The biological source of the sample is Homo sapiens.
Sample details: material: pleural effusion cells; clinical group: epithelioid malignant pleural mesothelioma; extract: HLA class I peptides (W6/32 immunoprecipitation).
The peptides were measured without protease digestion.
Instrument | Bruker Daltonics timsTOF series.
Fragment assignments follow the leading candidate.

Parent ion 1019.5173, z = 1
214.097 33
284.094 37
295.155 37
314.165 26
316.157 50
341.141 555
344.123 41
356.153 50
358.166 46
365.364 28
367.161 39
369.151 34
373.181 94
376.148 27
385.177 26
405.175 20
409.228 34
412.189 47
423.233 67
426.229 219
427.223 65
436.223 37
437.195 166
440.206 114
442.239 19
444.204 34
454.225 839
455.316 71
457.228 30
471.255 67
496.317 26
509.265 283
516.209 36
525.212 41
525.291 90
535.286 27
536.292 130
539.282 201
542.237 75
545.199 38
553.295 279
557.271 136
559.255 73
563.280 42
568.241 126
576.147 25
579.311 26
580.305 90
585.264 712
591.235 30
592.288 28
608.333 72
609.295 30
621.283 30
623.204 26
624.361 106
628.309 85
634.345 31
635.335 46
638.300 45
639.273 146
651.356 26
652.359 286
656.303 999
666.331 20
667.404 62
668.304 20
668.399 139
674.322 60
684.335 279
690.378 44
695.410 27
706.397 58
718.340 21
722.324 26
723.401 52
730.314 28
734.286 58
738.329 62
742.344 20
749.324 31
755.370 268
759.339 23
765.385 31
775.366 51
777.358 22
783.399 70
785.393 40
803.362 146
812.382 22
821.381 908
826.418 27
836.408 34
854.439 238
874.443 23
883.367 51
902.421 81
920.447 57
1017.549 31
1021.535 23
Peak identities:
609.295,y5+
821.381,y7+ +PD
920.447,y8+ +V
539.282,b5+
652.359,b6+ +L
783.399,b7+ +M
854.439,b8+ +A
803.362,y7-H2O+
634.345,b6-H2O+
635.335,b6-NH3+
765.385,b7-H2O+
624.361,a6+
341.141,int. PDQ
373.181,int. QLM
440.206,int. VPDQ
454.225,int. PDQL
585.264,int. PDQLM
656.303,int. PDQLMA
Suggested sequence: VVPDQLMAF
Match confidence: 99%
Precursor error: -5.6 ppm
Explained intensity: 52%
Neutral mass: 1018.510 Da